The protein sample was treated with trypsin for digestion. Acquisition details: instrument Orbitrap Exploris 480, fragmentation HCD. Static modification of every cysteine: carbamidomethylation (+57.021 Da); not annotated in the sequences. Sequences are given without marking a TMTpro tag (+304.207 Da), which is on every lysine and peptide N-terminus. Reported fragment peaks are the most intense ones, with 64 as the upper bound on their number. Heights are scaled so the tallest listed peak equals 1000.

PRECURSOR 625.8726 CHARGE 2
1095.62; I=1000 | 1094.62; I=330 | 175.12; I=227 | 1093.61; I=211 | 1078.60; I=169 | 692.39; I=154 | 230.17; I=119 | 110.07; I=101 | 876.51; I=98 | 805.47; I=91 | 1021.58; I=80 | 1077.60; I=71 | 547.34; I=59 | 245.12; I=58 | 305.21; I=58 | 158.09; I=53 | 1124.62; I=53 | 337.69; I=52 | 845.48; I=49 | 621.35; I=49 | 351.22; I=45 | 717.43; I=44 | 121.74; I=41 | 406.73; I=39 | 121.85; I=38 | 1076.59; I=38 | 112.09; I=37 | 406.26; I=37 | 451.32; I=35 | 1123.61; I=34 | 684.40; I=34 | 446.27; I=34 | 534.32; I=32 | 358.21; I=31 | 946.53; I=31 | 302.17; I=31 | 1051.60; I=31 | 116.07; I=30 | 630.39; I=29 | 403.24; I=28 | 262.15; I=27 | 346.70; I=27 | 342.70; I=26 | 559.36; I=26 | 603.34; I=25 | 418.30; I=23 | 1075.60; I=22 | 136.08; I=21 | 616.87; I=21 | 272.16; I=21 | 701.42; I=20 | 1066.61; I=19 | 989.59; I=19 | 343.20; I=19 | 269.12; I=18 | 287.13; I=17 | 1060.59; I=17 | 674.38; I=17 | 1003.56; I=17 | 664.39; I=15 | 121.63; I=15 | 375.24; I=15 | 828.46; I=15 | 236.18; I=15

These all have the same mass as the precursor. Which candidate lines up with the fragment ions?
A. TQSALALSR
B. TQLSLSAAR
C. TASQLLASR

TQSALALSR, option A. b and y ions that find a matching peak: 15 for A, 5 for B and 9 for C.

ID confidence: 99%
Ion assignments:
y1: 175.12
y2: 262.15
y3: 375.24
y4: 446.27
y5: 559.36
y6: 630.39
y7: 717.43
y8: 845.48
b1: 406.26
b2: 534.32
b3: 621.35
b4: 692.39
b5: 805.47
b6: 876.51
b7: 989.59
y1-NH3: 158.09
y2-NH3: 245.12
y3-NH3: 358.21
y8-NH3: 828.46
b3-H2O: 603.34
b4-H2O: 674.38
a4: 664.39
p-H2O++: 616.87
internal-QSA-H2O: 269.12
internal-SAL: 272.16
internal-QSA: 287.13
internal-SALA: 343.20
R-NH3 immonium: 112.09
whole tag: 305.21